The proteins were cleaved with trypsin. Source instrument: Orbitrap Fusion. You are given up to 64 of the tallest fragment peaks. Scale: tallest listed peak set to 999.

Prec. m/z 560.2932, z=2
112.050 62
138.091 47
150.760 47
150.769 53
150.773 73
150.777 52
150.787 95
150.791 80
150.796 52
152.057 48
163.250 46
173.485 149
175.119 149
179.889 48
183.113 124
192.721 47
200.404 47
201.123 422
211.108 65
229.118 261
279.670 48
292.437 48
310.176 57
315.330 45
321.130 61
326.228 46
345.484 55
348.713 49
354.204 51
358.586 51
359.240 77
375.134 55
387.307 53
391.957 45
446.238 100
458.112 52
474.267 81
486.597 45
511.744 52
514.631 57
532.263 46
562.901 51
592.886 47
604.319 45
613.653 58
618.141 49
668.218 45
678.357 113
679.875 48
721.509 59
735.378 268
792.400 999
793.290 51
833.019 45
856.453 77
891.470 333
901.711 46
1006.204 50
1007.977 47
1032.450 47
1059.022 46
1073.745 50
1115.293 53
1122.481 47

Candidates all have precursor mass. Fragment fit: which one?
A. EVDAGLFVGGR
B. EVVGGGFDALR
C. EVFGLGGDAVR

Answer: B
How many b and y ions match? 4 for A, 9 for B and 4 for C.

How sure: very strong
Fragment ions:
175.119 y1
201.123 a2
211.108 b2-H2O
229.118 b2
310.176 b3-H2O
359.240 y3
446.238 y9++
474.267 y4
678.357 y6
735.378 y7
792.400 y8
891.470 y9